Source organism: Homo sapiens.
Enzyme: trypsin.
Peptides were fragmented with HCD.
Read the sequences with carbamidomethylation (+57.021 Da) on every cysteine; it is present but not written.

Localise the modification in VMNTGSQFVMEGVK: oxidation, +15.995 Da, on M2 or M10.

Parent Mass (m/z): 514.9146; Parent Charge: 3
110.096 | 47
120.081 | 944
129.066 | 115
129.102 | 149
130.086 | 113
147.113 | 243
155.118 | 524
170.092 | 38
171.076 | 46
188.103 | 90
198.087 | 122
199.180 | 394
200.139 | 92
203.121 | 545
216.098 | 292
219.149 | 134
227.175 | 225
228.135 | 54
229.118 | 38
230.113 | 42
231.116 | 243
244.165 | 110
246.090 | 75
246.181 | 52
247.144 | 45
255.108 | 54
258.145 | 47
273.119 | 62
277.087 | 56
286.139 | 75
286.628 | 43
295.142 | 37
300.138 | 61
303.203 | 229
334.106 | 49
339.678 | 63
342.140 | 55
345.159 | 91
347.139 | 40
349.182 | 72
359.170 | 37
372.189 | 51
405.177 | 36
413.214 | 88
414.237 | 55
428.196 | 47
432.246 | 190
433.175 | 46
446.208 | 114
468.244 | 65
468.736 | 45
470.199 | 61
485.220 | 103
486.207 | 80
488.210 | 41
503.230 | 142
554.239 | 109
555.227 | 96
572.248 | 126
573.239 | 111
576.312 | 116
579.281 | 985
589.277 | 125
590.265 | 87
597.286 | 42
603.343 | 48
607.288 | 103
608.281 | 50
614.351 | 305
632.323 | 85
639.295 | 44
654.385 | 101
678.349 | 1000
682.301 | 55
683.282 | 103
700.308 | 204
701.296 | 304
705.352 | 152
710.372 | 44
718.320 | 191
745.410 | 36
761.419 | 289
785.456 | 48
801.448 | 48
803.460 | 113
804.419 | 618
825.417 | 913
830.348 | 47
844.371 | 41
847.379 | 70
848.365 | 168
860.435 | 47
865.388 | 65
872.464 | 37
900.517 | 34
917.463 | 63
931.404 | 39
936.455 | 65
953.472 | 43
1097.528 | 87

The modification sits at M10, so the peptide is VMNTGSQFVM[Oxidation]EGVK. Fits M10, not M2: y5 at 579.281, y6 at 678.349 and y7 at 825.417.

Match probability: 0.99
Peaks accounted for:
  120.081 imm F
  129.102 y1-H2O
  130.086 y1-NH3
  147.113 y1
  188.103 NT-CO internal
  198.087 NT-H2O internal
  203.121 a2
  216.098 NT internal
  219.149 FV-CO internal
  231.116 b2
  246.090 MN internal
  246.181 y2
  247.144 FV internal
  255.108 NTG-H2O internal
  273.119 NTG internal
  277.087 M[Oxidation]E internal
  286.139 EGV internal
  303.203 y3
  334.106 M[Oxidation]EG internal
  339.678 y6²⁺
  345.159 b3
  347.139 MNT internal
  413.214 y7²⁺
  414.237 y4-H2O
  428.196 b4-H2O
  432.246 y4
  433.175 VM[Oxidation]EG internal
  446.208 b4
  485.220 b5-H2O
  486.207 b5-NH3
  503.230 b5
  572.248 b6-H2O
  573.239 b6-NH3
  579.281 y5
  590.265 b6
  614.351 y6-CH4SO
  678.349 y6
  700.308 b7-H2O
  701.296 b7-NH3
  718.320 b7
  761.419 y7-CH4SO
  825.417 y7
  847.379 b8-H2O
  848.365 b8-NH3
  865.388 b8
  936.455 y8-NH3
  953.472 y8
  1097.528 y10